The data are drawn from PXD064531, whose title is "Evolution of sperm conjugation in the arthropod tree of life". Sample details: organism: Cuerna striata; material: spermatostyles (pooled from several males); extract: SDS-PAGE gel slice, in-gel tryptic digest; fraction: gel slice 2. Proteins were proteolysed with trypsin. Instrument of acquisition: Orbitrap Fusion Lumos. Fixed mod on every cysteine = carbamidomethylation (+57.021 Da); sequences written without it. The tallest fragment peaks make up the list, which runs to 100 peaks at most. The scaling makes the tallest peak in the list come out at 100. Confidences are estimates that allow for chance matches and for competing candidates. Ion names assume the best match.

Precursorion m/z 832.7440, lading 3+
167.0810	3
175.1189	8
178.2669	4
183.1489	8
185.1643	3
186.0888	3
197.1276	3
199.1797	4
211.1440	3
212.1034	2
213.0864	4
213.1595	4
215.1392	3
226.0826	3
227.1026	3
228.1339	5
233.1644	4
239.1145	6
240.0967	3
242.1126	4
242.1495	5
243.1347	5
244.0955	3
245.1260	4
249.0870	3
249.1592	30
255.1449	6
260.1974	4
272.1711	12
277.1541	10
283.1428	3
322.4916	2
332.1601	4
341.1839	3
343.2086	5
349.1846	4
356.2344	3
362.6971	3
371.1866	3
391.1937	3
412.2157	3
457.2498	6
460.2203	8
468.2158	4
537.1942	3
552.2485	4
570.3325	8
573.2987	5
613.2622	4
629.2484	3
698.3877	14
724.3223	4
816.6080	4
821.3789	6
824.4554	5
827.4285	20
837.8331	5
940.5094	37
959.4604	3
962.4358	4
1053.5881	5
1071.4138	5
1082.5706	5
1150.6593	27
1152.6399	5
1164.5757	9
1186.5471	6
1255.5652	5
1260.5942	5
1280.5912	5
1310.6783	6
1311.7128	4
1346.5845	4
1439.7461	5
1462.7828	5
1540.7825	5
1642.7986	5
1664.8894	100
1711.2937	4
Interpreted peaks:
175.12 y1
272.17 y2
343.21 y3
457.25 y4
570.33 y5
698.39 y6
827.43 y7
940.51 y8
1053.59 y9
1150.66 y10
1310.68 y11
1439.75 y12
1540.78 y13
277.15 b2
391.19 b3
1186.55 b10
1346.58 b11
255.14 y2-17
341.18 y6-17^2
249.16 a2
Sequences that fit: {"YINPETHTTECPILEQLNAPR": 0.99}
PTMs: only the fixed ones
Formula: C108H170N30O36S
Monoisotopic mass: 2495.2115 Da
Precursor error: -0.5 ppm
Share of listed intensity explained: 39%
Residues whose order the peaks leave open: Y1-I2, P4-T8